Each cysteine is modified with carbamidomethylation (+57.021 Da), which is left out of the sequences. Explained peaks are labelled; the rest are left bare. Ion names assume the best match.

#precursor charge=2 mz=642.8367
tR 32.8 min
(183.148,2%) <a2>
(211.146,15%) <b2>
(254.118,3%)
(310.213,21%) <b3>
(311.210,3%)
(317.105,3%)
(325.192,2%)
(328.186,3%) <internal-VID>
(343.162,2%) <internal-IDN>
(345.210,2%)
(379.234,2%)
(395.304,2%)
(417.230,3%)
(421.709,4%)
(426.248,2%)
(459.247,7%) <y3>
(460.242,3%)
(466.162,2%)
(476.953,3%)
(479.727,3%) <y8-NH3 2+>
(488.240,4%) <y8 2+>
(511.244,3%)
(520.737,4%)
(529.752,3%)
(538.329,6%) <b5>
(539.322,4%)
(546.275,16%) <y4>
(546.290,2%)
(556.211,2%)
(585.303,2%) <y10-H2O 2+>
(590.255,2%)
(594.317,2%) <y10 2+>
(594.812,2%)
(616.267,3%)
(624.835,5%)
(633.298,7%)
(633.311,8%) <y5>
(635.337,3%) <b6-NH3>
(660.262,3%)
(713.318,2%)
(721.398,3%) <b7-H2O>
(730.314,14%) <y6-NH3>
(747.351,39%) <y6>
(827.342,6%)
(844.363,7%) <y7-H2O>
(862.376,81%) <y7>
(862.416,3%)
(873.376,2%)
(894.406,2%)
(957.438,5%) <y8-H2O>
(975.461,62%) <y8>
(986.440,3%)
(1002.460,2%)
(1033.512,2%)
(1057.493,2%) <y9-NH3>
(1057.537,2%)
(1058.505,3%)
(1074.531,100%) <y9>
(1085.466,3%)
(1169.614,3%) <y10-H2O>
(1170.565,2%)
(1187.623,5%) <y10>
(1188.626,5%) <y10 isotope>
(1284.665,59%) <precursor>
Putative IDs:
#1 PIVIDNSSHFR - 99%
Modifications: none; Calculated monoisotopic mass: 1283.6622 Da; Precursor error: -2.6 ppm; Explained intensity: 81%; Backbone bonds with an ion: 8 of 10; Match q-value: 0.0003; Termini: one end was not made by the enzyme; Residues the ladder does not order: H9-R11

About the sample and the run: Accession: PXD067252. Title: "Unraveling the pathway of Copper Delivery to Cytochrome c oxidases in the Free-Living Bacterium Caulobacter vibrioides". Sample source (organism): Caulobacter vibrioides NA1000. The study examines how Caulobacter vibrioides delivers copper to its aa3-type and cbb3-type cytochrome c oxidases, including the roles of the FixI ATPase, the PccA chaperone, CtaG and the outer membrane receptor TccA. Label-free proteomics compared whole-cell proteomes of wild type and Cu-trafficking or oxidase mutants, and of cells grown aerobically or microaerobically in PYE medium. Conditions of this sample: strain: NA1000; material: whole cells. Peptides were produced with trypsin as the protease. Instrument of acquisition: timsTOF Pro.